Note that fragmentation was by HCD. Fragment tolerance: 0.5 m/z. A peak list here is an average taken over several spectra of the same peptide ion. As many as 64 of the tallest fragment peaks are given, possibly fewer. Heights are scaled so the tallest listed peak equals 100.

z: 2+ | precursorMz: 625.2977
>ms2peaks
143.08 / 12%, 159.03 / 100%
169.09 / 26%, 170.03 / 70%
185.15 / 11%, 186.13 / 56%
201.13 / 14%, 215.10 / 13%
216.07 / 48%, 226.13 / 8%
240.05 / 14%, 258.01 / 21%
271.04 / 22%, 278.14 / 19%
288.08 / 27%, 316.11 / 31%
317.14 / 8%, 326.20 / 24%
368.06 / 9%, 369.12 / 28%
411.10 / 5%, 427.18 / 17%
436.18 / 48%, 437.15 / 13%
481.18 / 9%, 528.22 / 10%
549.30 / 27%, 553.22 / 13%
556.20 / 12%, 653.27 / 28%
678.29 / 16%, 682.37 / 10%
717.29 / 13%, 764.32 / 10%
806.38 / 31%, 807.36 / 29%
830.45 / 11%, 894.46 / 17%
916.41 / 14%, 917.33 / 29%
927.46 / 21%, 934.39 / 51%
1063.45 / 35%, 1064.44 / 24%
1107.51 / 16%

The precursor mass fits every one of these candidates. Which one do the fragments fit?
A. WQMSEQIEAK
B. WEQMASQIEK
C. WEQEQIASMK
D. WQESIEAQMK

Answer: C, WEQEQIASMK. b and y ions with a match: 2 for A, 4 for B, 7 for C and 3 for D.

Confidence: 0.99
Fragment annotation: y8 934.39, y4 436.18, y9 1063.45, b2 316.11, y7 806.38, a2 288.08, y5 549.30, y9 isotope 1064.44, y2 278.14, b3-NH3 427.18, y8-H2O 916.41, y4 isotope 437.15, b4-NH3 556.20